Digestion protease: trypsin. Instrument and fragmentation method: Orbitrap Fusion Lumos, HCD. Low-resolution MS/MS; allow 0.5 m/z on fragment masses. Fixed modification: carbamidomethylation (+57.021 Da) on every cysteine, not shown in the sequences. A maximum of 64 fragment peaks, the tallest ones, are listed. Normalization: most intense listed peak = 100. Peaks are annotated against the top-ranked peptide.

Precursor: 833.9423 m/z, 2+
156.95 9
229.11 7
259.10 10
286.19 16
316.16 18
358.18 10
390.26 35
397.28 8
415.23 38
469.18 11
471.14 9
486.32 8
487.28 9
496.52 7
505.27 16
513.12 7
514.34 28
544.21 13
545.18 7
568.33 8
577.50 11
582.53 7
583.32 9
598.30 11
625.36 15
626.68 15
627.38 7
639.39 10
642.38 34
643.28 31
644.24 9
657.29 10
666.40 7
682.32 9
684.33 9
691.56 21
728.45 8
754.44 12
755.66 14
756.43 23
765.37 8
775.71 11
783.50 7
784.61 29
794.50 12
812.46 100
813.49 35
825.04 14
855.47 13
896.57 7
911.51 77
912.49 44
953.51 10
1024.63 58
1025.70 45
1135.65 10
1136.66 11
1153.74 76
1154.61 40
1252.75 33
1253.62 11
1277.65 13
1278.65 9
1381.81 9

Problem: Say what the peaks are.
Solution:
- 390.26: y3 +SRK
- 505.27: y4 +D
- 642.38: y5 +H
- 812.46: y7 +GI
- 911.51: y8 +V
- 1024.63: y9 +I
- 513.12: y9^2+
- 1153.74: y10 +E
- 577.50: y10^2+
- 1252.75: y11 +V
- 1381.81: y12 +E
- 691.56: y12^2+
- 784.61: y14^2+ +GE
- 286.19: b3 +VGE
- 415.23: b4 +E
- 514.34: b5 +V
- 756.43: b7 +EI
- 855.47: b8 +V
- 1277.65: b12
- 639.39: b12^2+
- 487.28: y4-18
- 794.50: y7-18
- 1135.65: y10-18
- 1136.66: y10-17
- 568.33: y10-18^2+
- 397.28: b4-18
- 486.32: a5
- 728.45: a7
- 625.36: b6-18 or y5-17
- 825.04: prec-18^2+
- 813.49: y7 isotope
- 1025.70: y9 isotope
- 1154.61: y10 isotope
- 1253.62: y11 isotope
- 1278.65: b12 isotope

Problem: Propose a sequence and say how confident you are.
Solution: VGEEVEIVGIHDSRK
Match probability: 99%

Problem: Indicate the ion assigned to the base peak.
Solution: m/z 812.46 is labelled y7, which refers to the last 7 residues (GIHDSRK), charge 1+.

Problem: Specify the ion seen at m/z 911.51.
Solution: At m/z 911.51 the ion is y8, which denotes the last 8 residues (VGIHDSRK), charge 1+.